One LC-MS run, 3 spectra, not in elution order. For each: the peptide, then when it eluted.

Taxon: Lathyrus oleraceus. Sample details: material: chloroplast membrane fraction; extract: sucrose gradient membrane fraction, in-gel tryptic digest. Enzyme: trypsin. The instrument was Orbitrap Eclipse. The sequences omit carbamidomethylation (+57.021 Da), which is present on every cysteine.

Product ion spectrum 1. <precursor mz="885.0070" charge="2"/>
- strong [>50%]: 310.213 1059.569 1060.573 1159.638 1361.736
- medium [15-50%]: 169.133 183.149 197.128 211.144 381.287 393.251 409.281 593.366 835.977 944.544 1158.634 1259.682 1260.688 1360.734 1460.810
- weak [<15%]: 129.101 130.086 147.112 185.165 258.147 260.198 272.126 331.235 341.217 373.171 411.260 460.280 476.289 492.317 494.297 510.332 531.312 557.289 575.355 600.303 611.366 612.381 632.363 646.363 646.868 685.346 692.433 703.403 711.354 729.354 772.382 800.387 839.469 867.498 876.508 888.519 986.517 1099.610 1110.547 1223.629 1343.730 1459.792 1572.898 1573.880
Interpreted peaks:
| m/z | ion |
|---|---|
| 129.10 | y1-H2O |
| 130.09 | y1-NH3 |
| 147.11 | y1 |
| 169.13 | a2 |
| 183.15 | internal PI-CO |
| 197.13 | b2 |
| 211.14 | internal PI |
| 260.20 | y2 |
| 272.13 | internal VN(deam)G |
| 310.21 | b3 |
| 331.24 | y3 |
| 373.17 | internal TVN(deam)G |
| 381.29 | a4 |
| 409.28 | b4 |
| 411.26 | internal PIVT |
| 460.28 | y4 |
| 492.32 | b5-H2O |
| 510.33 | b5 |
| 531.31 | y5 |
| 593.37 | b6-H2O |
| 611.37 | b6 |
| 632.36 | y6 |
| 692.43 | b7-H2O |
| 703.40 | y7 |
| 876.51 | p-NH3 2+ |
| 944.54 | y10 |
| 1059.57 | y11 |
| 1158.63 | y12 |
| 1259.68 | y13 |
| 1343.73 | y14-NH3 |
| 1360.73 | y14 |
| 1459.79 | y15 |
| 1572.90 | y16 |
Proposed peptide: VPIVTTVN(deam)GALATAEAIK (99%)
Retention time: 83.3 min

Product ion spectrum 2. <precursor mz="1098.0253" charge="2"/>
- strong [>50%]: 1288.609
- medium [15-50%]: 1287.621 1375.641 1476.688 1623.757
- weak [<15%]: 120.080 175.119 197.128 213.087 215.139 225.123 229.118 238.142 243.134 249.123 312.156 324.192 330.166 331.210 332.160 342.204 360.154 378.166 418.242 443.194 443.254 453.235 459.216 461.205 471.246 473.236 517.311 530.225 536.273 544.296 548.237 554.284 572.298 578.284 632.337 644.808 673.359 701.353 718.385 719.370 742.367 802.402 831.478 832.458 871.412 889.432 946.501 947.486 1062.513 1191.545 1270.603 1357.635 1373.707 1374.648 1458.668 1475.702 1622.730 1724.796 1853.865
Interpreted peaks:
| m/z | ion |
|---|---|
| 120.08 | immonium F |
| 175.12 | y1 |
| 215.14 | a2 |
| 225.12 | b2-H2O |
| 229.12 | internal VE |
| 243.13 | b2 |
| 249.12 | internal TF |
| 312.16 | internal VET-H2O |
| 324.19 | b3-H2O |
| 330.17 | internal VET |
| 331.21 | y3 |
| 342.20 | b3 |
| 360.15 | internal ETF-H2O |
| 378.17 | internal ETF |
| 418.24 | y4 |
| 443.25 | a4 |
| 453.24 | b4-H2O |
| 471.25 | b4 |
| 517.31 | y5 |
| 554.28 | b5-H2O |
| 572.30 | b5 |
| 632.34 | y6 |
| 644.81 | y12 2+ |
| 701.35 | b6-H2O |
| 719.37 | b6 |
| 802.40 | b7-H2O |
| 832.46 | y8 |
| 889.43 | b8-H2O |
| 947.49 | y9 |
| 1062.51 | y10 |
| 1191.55 | y11 |
| 1270.60 | y12-H2O |
| 1288.61 | y12 |
| 1357.64 | y13-H2O |
| 1375.64 | y13 |
| 1458.67 | b13-H2O |
| 1476.69 | b13 |
| 1623.76 | y15 |
| 1724.80 | y16 |
| 1853.87 | y17 |
Proposed peptide: EIVETFTSPEDDLSN(deam)VSGVR (95%)
Retention time: 85.3 min

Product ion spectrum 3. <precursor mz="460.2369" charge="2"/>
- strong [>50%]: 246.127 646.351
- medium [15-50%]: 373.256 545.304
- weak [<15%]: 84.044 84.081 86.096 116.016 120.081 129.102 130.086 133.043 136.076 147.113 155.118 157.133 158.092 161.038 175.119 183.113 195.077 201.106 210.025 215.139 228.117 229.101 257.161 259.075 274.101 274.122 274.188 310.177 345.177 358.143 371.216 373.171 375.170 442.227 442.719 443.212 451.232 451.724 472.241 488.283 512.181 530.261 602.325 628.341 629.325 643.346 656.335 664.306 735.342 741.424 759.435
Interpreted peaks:
| m/z | ion |
|---|---|
| 86.10 | immonium L/I |
| 133.04 | a1 |
| 158.09 | y1-NH3 |
| 175.12 | y1 |
| 215.14 | internal LT |
| 246.13 | a2 |
| 257.16 | y2-NH3 |
| 274.10 | internal TGD |
| 274.12 | b2 |
| 274.19 | y2 |
| 371.22 | y7-H2O 2+ |
| 373.17 | internal TGDV |
| 373.26 | y3 |
| 375.17 | b3 |
| 451.23 | p-H2O 2+ |
| 451.72 | p-NH3 2+ |
| 488.28 | y4 |
| 545.30 | y5 |
| 628.34 | y6-H2O |
| 629.33 | y6-NH3 |
| 646.35 | y6 |
| 741.42 | y7-H2O |
| 759.44 | y7 |
Proposed peptide: CLTGDVVR (99%)
Retention time: 26.9 min